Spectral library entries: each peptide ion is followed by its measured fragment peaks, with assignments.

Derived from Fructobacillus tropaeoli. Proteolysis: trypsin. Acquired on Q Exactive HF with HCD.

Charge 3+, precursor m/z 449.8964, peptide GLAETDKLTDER
[55.06, 3];[56.05, 6];[60.05, 3];[70.03, 2];[70.07, 8];[72.08, 21];[72.72, 1];[73.05, 2];[74.06, 8] "imm(T)";[84.05, 8] "imm(E-H2O)";
[84.08, 17] "imm(K-NH3)";[85.80, 1];[86.10, 98] "imm(L/I)";[86.11, 2];[87.06, 5];[88.04, 5] "imm(D)";[91.06, 3];[96.11, 1];[100.61, 1];[101.07, 4];
[102.06, 9] "imm(E)";[104.05, 3];[110.07, 8];[115.09, 1];[116.07, 1];[117.21, 1];[120.08, 10];[129.07, 4];[129.10, 33];[130.05, 1];
[130.09, 3];[136.08, 4];[143.12, 100] "a2";[143.14, 2];[147.11, 3];[149.02, 1];[155.08, 2];[155.12, 2];[157.13, 3];[158.09, 2] "y1-NH3";
[159.11, 2];[171.08, 2];[171.11, 25] "b2";[173.09, 17] "internal AE-CO";[173.13, 6];[175.12, 17] "y1";[181.06, 2];[183.11, 1];[197.13, 2];[200.14, 2];
[201.09, 13] "internal AE";[201.12, 8];[209.09, 1];[212.32, 1];[213.09, 2];[213.51, 3];[213.52, 6];[213.55, 14];[213.58, 2];[217.08, 3] "internal TD";
[226.12, 4];[229.12, 2];[230.15, 2];[232.98, 1];[235.11, 2];[242.15, 3] "b3";[244.13, 3] "internal DK";[247.08, 1];[283.38, 1];[286.15, 2] "y2-H2O";
[287.13, 2] "y2-NH3";[302.13, 2] "internal AET";[303.74, 5];[304.16, 50] "y2";[337.15, 6];[345.18, 3] "internal TDK";[360.98, 1];[361.03, 3];[362.02, 2];[363.03, 6];
[364.02, 1];[376.19, 1];[403.23, 2];[405.21, 5];[419.19, 3] "y3";[458.25, 3];[495.17, 1];[520.24, 10] "y4";[589.29, 4] "y10 2+";[633.32, 12] "y5";
[640.32, 2];[716.38, 2];[761.41, 2] "y6";[875.64, 2];[1315.45, 2]
Conf.: near certain, 99%

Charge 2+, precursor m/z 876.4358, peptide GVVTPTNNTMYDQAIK
[55.47, 3];[56.94, 4];[68.42, 3];[70.07, 43] "imm(P)";[72.08, 7];[72.08, 100] "imm(V)";[74.06, 9] "imm(T)";[75.75, 4];[75.83, 4];[84.08, 6] "imm(K-NH3)";
[86.10, 17] "imm(L/I)";[91.65, 4];[101.60, 5];[129.10, 33] "a2";[130.09, 6] "y1-NH3";[147.11, 21] "y1";[147.90, 4];[157.10, 42] "b2";[171.11, 12] "internal TP-CO";[173.13, 16] "internal VT-CO";
[181.10, 6] "internal TP-H2O";[199.11, 13] "internal TP";[201.12, 57] "internal VT";[211.14, 17];[212.41, 56];[212.44, 13];[213.12, 7];[242.36, 4];[256.17, 50] "b3";[258.14, 6];
[260.20, 8] "y2";[303.73, 20];[331.23, 7] "y3";[357.21, 27] "b4";[413.48, 5];[427.19, 7] "internal PTNN";[441.28, 5] "y4-H2O";[459.29, 11] "y4";[574.32, 7] "y5";[1662.98, 5]
Conf.: near certain, 99%

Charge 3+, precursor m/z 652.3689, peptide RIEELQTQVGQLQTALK
[50.97, 2];[55.05, 7];[56.05, 3];[65.80, 2];[70.07, 4];[72.08, 62] "imm(V)";[74.06, 26] "y1 2+";[77.36, 2];[84.04, 35] "imm(E-H2O)";[84.08, 5] "imm(K-NH3)";
[86.10, 100] "imm(L/I)";[86.10, 1];[99.67, 2];[101.07, 57] "imm(Q)";[102.06, 6] "imm(E)";[110.82, 2];[112.27, 2];[119.08, 11];[120.08, 2];[129.07, 8];
[129.10, 8] "y1-H2O";[130.09, 7] "y1-NH3";[136.08, 4];[147.11, 15] "y1";[174.12, 3];[175.12, 4];[183.11, 2];[185.09, 4];[186.09, 12] "internal GQ";[195.08, 5];
[197.13, 3];[200.14, 4];[202.12, 3] "internal QT-CO";[212.10, 13] "internal QT-H2O";[213.09, 5];[214.15, 2] "internal LQ-CO";[215.14, 18] "internal IE-CO";[225.12, 3] "internal IE-H2O";[230.11, 26] "internal QT";[231.71, 2];
[242.15, 9] "internal LQ";[243.13, 18] "internal IE";[259.09, 3] "internal EE";[260.20, 6] "y2";[270.19, 3] "b2";[285.15, 4] "internal QVG";[299.17, 6] "internal GQL";[303.75, 14];[307.18, 2];[323.13, 3];
[325.18, 3];[331.23, 8] "y3";[341.15, 4];[372.18, 6] "internal IEE";[399.23, 8] "b3";[426.74, 4] "b7-H2O 2+";[427.23, 3] "b7-NH3 2+";[432.28, 13] "y4";[435.24, 3];[435.74, 3] "b7 2+";
[436.22, 3];[459.39, 2];[528.28, 26] "b4";[542.33, 3] "y5-H2O";[543.32, 5] "y10 2+";[560.34, 7] "y5";[570.71, 2];[588.38, 2];[599.32, 2];[613.37, 4] "a5";
[641.36, 24] "b5";[658.38, 3];[673.42, 5] "y6";[714.83, 5];[769.41, 13] "b6";[858.50, 8] "y8";[957.57, 3] "y9";[1446.33, 2];[1672.68, 2]
Conf.: near certain, 99%

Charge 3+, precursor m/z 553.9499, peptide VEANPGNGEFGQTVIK
[55.05, 5];[61.69, 3];[69.07, 4];[70.03, 7];[70.07, 72] "imm(P)";[72.08, 6];[72.08, 74] "imm(V)";[84.04, 44] "imm(E-H2O)";[84.08, 12] "imm(K-NH3)";[85.03, 3];
[86.10, 100] "imm(L/I)";[87.06, 40] "imm(N)";[88.04, 20];[89.07, 7];[101.07, 27] "imm(Q)";[102.06, 26] "imm(E)";[110.07, 8];[115.05, 4];[115.09, 9];[120.08, 73] "imm(F)";
[120.09, 2];[129.07, 6];[129.10, 23] "y1-H2O";[130.09, 18] "y1-NH3";[133.06, 34];[136.08, 12];[141.07, 9];[143.12, 8];[147.11, 32] "y1";[155.08, 9];
[158.09, 6];[159.08, 5];[167.83, 3];[169.06, 3];[172.07, 5];[172.11, 8];[173.13, 4];[175.12, 5];[183.08, 4];[186.09, 15];
[187.07, 7];[197.13, 4];[198.12, 8];[200.10, 6];[201.09, 4];[201.12, 28] "a2";[209.06, 4];[212.10, 4];[214.15, 3];[216.10, 6];
[226.08, 5];[226.09, 4];[226.12, 47];[227.07, 11];[229.12, 33] "b2";[241.13, 3];[244.09, 58];[245.07, 4];[246.18, 9];[260.20, 14] "y2";
[262.15, 4];[269.12, 18] "internal NPG";[297.12, 7] "internal EAN-H2O";[300.16, 8] "b3";[303.74, 19];[315.13, 6] "internal EAN";[316.11, 10];[317.22, 8];[329.15, 4];[357.18, 14];
[359.26, 4] "y3";[368.20, 4];[369.18, 4];[373.19, 8];[386.21, 7] "a4";[410.16, 5];[414.20, 18] "b4";[415.19, 4];[418.24, 21];[429.19, 6];
[437.17, 5];[438.16, 9];[446.26, 7];[455.19, 5] "internal PGNGE";[460.31, 7] "y4";[472.20, 6];[561.28, 16];[588.36, 4];[645.40, 18] "y6";[674.37, 17];
[714.86, 5];[792.46, 8] "y7";[946.39, 4]
Conf.: near certain, 99%

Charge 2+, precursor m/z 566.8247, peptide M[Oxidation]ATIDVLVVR
[56.05, 32];[69.07, 4];[70.07, 24];[72.08, 24] "imm(V)";[74.06, 42] "imm(T)";[74.77, 2];[78.87, 2];[82.07, 2];[82.40, 2];[83.51, 2];
[84.05, 10];[84.08, 6];[86.10, 100] "imm(L/I)";[87.06, 2];[89.66, 2];[99.06, 2];[101.17, 2];[102.06, 6];[105.91, 2];[110.07, 6];
[120.08, 6];[122.26, 3];[127.09, 21];[129.10, 7];[129.58, 2];[130.03, 4];[130.09, 3];[135.54, 2];[136.08, 33];[147.11, 4];
[155.08, 21] "b2-CH4SO";[157.13, 5];[169.13, 5];[171.11, 3];[173.09, 3] "internal AT";[174.06, 3];[175.12, 31] "y1";[183.11, 12];[185.13, 2];[187.14, 20] "internal TI-CO";
[191.08, 65] "a2";[197.13, 8] "internal TI-H2O";[199.18, 2];[201.12, 31];[204.13, 7];[211.11, 3];[213.16, 3] "internal VL";[215.14, 10] "internal TI";[215.16, 2];[217.13, 4];
[219.08, 68] "b2";[228.10, 2];[228.13, 2];[229.12, 10];[230.12, 3];[238.12, 4];[256.13, 7] "b3-CH4SO";[257.16, 3] "y2-NH3";[258.09, 2];[274.19, 9] "y2";
[294.14, 3];[296.16, 6];[299.14, 13];[302.12, 19] "b3-H2O";[303.73, 13];[310.77, 2];[312.16, 14];[313.15, 3];[320.13, 15] "b3";[328.19, 4] "internal IDV";
[330.17, 4];[369.02, 2];[373.25, 13] "y3";[374.17, 2];[379.23, 3];[383.22, 3];[413.23, 3];[415.20, 3] "b4-H2O";[425.24, 3];[426.24, 4];
[427.26, 2];[439.18, 3];[460.25, 15];[484.31, 2];[486.34, 15] "y4";[575.28, 11];[585.41, 25] "y5";[602.29, 3];[688.36, 6];[689.36, 9];
[700.44, 28] "y6";[714.39, 3];[813.51, 9] "y7";[914.56, 5] "y8"
Conf.: near certain, 99%

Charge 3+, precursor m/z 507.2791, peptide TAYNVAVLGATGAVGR
[55.05, 3];[56.05, 3];[70.07, 7];[72.08, 38] "imm(V)";[72.09, 1];[74.06, 17] "a1";[84.05, 4];[84.08, 3];[86.10, 100] "imm(L/I)";[87.06, 1] "imm(N)";
[101.07, 7] "internal GA-CO";[110.07, 4];[120.08, 19];[129.07, 2] "internal GA";[129.10, 3];[130.09, 1];[136.08, 16] "imm(Y)";[143.12, 3] "internal VA-CO";[145.10, 17] "a2";[147.11, 2];
[155.08, 2] "b2-H2O";[157.13, 23];[158.09, 2] "y1-NH3";[159.08, 2] "internal TG";[159.09, 2];[171.11, 6] "internal VA";[173.09, 9] "b2";[175.12, 8] "y1";[183.11, 3];[185.13, 18];
[185.16, 3] "internal VL-CO";[186.12, 3] "internal NV-CO";[187.14, 1];[197.13, 1];[201.12, 4];[207.11, 1];[212.10, 1] "internal GAT-H2O";[213.16, 2] "internal VL";[213.54, 10];[214.12, 3] "internal NV";
[215.11, 3] "y2-NH3";[229.12, 5];[230.11, 2] "internal GAT";[232.14, 6] "y2";[233.09, 1];[233.16, 2];[242.15, 2] "internal LGA";[250.12, 2] "internal YN-CO";[253.13, 2];[254.15, 1];
[261.16, 1];[267.15, 3];[270.15, 1];[270.18, 2];[278.11, 6] "internal YN";[285.16, 4] "internal NVA";[290.15, 1];[298.21, 4];[303.72, 2];[303.76, 2];
[314.18, 2] "y3-NH3";[325.19, 1];[331.21, 6] "y3";[345.22, 2];[377.18, 4] "internal YNV";[384.22, 1] "internal NVAV";[402.24, 6] "y4";[403.20, 1];[415.24, 2];[439.23, 2];
[448.22, 3] "internal AYNV";[449.23, 1];[450.20, 3] "b4";[457.24, 1];[459.20, 1];[459.27, 21] "y5";[463.21, 1];[482.28, 3];[491.22, 5];[505.23, 1];
[531.26, 1];[549.26, 3] "b5";[560.32, 11] "y6";[561.31, 2];[569.31, 9];[575.28, 1];[585.26, 2];[602.29, 2] "b6-H2O";[603.28, 3] "b6-NH3";[620.30, 4] "b6";
[631.34, 4] "y7";[638.29, 4];[670.36, 4] "y8-H2O";[688.37, 15] "y8";[702.35, 1] "b7-NH3";[716.39, 6];[719.37, 2] "b7";[785.35, 2];[801.45, 2] "y9";[829.46, 2]
Conf.: near certain, 99%